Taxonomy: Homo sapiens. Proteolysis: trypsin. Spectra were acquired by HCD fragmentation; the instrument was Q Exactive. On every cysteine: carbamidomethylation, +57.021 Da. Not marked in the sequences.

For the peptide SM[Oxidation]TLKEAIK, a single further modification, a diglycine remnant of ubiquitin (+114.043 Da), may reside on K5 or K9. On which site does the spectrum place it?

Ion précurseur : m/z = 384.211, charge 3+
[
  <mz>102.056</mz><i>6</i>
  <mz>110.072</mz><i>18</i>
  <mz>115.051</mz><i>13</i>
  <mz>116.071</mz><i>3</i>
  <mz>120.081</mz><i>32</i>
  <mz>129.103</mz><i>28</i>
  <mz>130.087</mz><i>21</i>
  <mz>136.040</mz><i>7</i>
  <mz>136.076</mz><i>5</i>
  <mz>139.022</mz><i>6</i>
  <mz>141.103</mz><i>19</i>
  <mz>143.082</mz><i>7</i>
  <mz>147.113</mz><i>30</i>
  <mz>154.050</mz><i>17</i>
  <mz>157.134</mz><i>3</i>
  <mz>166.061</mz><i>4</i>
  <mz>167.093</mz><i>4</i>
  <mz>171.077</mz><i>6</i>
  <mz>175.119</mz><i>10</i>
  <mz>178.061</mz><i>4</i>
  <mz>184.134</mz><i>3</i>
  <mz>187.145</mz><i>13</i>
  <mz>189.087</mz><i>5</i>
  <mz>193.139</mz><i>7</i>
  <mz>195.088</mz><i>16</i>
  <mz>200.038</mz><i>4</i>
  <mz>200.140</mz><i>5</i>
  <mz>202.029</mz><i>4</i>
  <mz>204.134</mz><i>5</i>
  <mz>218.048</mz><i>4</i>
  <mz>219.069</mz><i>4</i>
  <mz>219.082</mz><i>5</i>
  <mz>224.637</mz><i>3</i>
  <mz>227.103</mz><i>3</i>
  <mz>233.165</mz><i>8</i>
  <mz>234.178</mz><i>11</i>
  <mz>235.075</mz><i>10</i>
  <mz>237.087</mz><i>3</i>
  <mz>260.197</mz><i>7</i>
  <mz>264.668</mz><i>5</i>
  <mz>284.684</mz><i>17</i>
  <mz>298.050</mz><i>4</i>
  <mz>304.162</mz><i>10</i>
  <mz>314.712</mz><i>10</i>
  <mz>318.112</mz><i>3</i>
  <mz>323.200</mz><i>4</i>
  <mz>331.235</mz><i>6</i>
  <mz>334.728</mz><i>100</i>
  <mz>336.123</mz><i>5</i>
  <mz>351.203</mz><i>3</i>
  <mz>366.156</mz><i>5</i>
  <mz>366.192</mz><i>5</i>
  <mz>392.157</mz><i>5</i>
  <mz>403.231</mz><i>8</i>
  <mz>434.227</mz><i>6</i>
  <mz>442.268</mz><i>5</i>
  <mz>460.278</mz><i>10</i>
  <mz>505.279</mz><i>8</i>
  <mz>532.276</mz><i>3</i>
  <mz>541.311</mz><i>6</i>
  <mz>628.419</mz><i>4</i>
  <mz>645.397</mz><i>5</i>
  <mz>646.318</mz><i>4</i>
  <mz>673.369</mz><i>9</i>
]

Fits K5, not K9: y1 at 147.113, y2 at 260.197 and y4 at 460.278. The peptide is SM[Oxidation]TLK[GG]EAIK, with the modification on K5.

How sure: high
Peak assignments: immonium E 102.056, y1-H2O 129.103, y1-NH3 130.087, y1 147.113, b2-CH4SO 171.077, b2 235.075, y2 260.197, b3-H2O 318.112, y3 331.235, b3 336.123, y4-H2O 442.268, y4 460.278